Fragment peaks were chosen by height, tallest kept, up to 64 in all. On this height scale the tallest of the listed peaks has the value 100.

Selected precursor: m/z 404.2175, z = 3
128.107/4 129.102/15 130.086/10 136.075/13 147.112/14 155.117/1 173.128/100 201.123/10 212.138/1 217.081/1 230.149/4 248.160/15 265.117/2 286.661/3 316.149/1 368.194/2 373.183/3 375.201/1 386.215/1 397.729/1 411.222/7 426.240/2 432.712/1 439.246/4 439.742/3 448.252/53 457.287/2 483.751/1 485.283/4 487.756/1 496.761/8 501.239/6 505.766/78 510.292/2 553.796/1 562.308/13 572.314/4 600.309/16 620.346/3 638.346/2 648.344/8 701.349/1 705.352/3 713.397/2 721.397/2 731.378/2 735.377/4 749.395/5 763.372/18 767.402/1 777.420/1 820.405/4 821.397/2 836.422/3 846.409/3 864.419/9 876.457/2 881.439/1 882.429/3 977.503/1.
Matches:
  SLDTRQVYTK [99%]
Mods: none; Chemical formula: C52H87N15O18; Precursor error: -3.9 ppm; Intensity explained: 76%; Bonds covered: 9 of 9; Protein: Diphthine--ammonia ligase (DPH6, Q7L8W6); Protein positions: 78-87; Measured neutral mass: 1209.631 Da; Order taken from the database: none
Fragment annotation:
- y1-H2O+, 129.102
- y1-NH3+, 130.086
- Y immonium, 136.075
- y1+, 147.112
- a2+, 173.128
- b2+, 201.123
- DT internal, 217.081
- y2-H2O+, 230.149
- y2+, 248.160
- YT internal, 265.117
- b3+, 316.149
- DTR internal, 373.183
- TRQ internal, 386.215
- y6++, 397.729
- y3+, 411.222
- y7-H2O++, 439.246
- y7-NH3++, 439.742
- y7++, 448.252
- TRQV internal, 485.283
- y8-H2O++, 496.761
- DTRQ internal, 501.239
- y8++, 505.766
- y4+, 510.292
- y9-NH3++, 553.796
- y9++, 562.308
- y5+, 638.346
- b6+, 701.349
- y6-NH3+, 777.420

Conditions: The sample was prepared from Homo sapiens. Proteins were proteolysed with trypsin. Fragment ions were generated by HCD.